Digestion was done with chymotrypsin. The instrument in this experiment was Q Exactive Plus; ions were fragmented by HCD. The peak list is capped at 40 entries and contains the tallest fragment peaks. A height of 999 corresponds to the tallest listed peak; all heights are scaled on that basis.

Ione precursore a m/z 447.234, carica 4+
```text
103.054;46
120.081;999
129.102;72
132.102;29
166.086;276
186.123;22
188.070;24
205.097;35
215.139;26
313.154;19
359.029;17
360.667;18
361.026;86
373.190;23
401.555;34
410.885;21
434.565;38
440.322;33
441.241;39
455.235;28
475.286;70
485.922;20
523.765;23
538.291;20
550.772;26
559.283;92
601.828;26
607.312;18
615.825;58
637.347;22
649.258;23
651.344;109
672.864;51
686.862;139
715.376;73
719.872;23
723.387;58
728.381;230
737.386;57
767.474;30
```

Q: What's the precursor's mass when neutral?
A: The calculation (m/z − 1.00728) × 4 returns 1784.907 Da.

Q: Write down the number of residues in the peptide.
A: It has 16 residues.

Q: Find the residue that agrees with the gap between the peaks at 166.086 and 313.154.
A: Observed 147.068, residue mass 147.068, matched to phenylalanine (F).

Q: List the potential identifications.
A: LSHGRSRDHAIAATFF, secure, 99%

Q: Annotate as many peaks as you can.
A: F immonium 120.081, y1 166.086, y2 313.154, b10 3+ 373.190, b11 3+ 410.885, b12 3+ 434.565, b8 2+ 455.235, b9 2+ 523.765, b10-NH3 2+ 550.772, b10 2+ 559.283, b11-NH3 2+ 607.312, b11 2+ 615.825, b12 2+ 651.344, b13 2+ 686.862, b14-H2O 2+ 728.381, b14 2+ 737.386

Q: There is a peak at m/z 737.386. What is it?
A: m/z 737.386 is identified as b14 2+, representing the first 14 residues (LSHGRSRDHAIAAT), charge 2+.

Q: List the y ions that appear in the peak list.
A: y1 and y2.